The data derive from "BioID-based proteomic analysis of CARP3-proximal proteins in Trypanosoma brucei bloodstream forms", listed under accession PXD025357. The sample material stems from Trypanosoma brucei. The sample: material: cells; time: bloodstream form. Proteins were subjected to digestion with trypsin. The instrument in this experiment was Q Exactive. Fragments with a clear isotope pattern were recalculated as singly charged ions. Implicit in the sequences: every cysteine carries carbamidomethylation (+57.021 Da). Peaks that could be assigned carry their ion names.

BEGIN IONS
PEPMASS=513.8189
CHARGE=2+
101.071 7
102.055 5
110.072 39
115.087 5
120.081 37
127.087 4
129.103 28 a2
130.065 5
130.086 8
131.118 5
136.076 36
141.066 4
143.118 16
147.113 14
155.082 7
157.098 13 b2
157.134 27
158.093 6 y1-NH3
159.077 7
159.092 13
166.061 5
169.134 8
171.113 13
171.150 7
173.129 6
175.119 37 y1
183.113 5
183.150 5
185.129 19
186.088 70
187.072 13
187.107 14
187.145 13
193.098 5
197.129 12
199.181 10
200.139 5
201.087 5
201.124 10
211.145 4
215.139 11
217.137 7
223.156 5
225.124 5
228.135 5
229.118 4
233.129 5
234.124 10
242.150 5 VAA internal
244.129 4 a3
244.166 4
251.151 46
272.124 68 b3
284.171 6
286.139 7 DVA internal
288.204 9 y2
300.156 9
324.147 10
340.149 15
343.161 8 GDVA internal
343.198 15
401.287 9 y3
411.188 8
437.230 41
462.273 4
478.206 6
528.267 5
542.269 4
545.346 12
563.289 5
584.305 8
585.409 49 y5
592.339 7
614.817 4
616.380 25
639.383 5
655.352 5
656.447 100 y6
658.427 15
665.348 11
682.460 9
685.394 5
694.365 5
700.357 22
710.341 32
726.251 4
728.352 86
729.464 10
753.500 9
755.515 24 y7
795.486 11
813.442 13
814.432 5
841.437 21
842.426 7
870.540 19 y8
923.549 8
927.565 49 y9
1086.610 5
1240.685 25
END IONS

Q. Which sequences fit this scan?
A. VGDVAAIILR
Conf.: 0.99

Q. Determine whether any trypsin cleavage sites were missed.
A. Zero missed sites.

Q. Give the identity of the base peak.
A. The peak at m/z 656.447 is the ion y6, which here means the last 6 residues (AAIILR), charge 1+.

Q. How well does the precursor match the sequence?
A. Theoretical m/z 513.8189; mass error -0.1 ppm.

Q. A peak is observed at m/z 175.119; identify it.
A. m/z: 175.119 | Ion: y1 | Description: the last residue (R), charge 1+